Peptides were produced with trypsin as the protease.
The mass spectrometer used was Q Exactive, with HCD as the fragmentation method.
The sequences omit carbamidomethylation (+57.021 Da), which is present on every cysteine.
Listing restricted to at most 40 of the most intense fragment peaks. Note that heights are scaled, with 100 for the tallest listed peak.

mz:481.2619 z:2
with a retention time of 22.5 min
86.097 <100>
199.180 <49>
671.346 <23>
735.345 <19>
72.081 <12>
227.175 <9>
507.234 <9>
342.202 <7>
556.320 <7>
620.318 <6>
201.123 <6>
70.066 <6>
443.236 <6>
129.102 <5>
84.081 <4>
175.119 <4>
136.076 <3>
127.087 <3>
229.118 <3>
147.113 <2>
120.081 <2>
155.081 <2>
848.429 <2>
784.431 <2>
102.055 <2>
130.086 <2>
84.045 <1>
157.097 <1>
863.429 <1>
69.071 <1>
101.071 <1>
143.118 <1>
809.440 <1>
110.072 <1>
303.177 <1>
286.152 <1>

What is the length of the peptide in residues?
Residue count: 8.

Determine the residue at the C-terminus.
Arginine (R).

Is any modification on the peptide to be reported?
Yes. Reportable: oxidation on M6.

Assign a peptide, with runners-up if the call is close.
1. LIDIGM(+15.99)QR (confident, 99%)

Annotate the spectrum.
84.05 Imm-Q-NH3, 86.10 Imm-L/I, 101.07 Imm-Q, 175.12 y1, 199.18 a2, 201.12 ID-CO internal, 227.18 b2, 229.12 ID internal, 286.15 y2-NH3, 303.18 y2, 342.20 b3, 443.24 y4-CH4SO, 507.23 y4, 556.32 y5-CH4SO, 620.32 y5, 671.35 y6-CH4SO, 735.35 y6, 784.43 y7-CH4SO, 848.43 y7

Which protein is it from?
Putative Zn-dependent protease (tldD, L7VQ05, Thermoclostridium stercorarium), residues 199 to 206.